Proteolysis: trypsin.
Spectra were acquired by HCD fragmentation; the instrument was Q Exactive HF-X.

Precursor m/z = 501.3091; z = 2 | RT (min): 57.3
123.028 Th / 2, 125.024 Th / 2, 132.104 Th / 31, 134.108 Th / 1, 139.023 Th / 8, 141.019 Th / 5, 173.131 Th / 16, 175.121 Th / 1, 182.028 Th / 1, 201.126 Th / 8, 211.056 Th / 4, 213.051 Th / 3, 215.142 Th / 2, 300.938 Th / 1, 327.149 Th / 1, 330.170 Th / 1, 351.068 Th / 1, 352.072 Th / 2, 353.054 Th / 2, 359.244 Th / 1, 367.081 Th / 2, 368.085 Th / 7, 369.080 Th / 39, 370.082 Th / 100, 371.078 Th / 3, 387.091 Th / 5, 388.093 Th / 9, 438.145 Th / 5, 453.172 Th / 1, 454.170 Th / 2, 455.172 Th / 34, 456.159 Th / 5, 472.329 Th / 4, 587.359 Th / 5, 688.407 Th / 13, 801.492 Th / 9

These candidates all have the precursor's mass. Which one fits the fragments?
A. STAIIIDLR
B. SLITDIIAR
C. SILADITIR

Option B. Compare the matched b and y ions: 1 for A, 7 for B and 4 for C.

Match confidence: near certain
Assignments:
m/z 173.131: a2
m/z 175.121: y1
m/z 201.126: b2
m/z 359.244: y3
m/z 472.329: y4
m/z 587.359: y5
m/z 688.407: y6
m/z 801.492: y7